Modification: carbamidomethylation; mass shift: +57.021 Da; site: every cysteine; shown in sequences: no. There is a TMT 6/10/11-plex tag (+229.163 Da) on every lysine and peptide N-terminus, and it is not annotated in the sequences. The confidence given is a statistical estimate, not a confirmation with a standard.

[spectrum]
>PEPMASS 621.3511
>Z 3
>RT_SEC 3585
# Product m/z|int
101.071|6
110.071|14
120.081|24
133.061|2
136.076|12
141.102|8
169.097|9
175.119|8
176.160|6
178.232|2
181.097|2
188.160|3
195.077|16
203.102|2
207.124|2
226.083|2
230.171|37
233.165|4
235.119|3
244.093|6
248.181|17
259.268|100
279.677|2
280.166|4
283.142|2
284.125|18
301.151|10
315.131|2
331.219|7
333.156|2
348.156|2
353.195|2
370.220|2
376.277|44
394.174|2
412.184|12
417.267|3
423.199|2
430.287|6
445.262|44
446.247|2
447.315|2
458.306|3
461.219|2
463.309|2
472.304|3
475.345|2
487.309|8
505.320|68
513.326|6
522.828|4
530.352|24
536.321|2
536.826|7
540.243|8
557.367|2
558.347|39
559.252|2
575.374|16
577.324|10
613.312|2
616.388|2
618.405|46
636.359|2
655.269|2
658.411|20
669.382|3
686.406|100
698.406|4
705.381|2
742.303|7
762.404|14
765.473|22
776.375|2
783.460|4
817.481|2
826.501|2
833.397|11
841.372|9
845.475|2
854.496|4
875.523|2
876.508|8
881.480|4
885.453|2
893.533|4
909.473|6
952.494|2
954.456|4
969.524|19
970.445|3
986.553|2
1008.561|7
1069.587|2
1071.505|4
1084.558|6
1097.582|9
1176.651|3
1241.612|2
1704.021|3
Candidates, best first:
  TNLQPAN[+0.9840]QFIEK, probability 99%
Formula: C78[13C]8H138N18[15N]2O25
Calculated mass: 1861.0351 Da
Precursor error: -2.0 ppm
Bonds covered: 11 of 11
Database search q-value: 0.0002
Source protein: Putative sporulation hydrolase CotR (cotR, O06996)
Residues: 304-315
Measured neutral mass: 1861.031 Da
Peaks accounted for: [(101.071, "imm. Q"), (120.081, "imm. F"), (141.102, "internal PA-CO"), (169.097, "internal PA"), (230.171, "cleaved tag"), (244.093, "internal N[+0.9840]Q"), (284.125, "internal PAN[+0.9840]"), (315.131, "internal AN[+0.9840]Q"), (331.219, "b1"), (376.277, "y1"), (412.184, "internal QPAN[+0.9840]"), (417.267, "a2"), (445.262, "b2"), (487.309, "y2-H2O"), (505.320, "y2"), (530.352, "a3"), (558.347, "b3"), (559.252, "internal PAN[+0.9840]QF"), (618.405, "y3"), (658.411, "a4"), (669.382, "b4-NH3"), (686.406, "b4"), (765.473, "y4"), (783.460, "b5"), (826.501, "a6"), (854.496, "b6"), (875.523, "y5-H2O"), (876.508, "y5-NH3"), (893.533, "y5"), (952.494, "b7-NH3"), (969.524, "b7"), (1008.561, "y6"), (1069.587, "a8"), (1097.582, "b8"), (1176.651, "y8")]

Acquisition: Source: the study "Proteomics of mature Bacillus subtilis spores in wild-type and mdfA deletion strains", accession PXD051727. The sample comes from Bacillus subtilis PY79. Sample details: strain: PY79; material: mature spores; extract: high pH reversed-phase peptide fraction; fraction: 4. The digestion used trypsin. Instrument used: Orbitrap Fusion.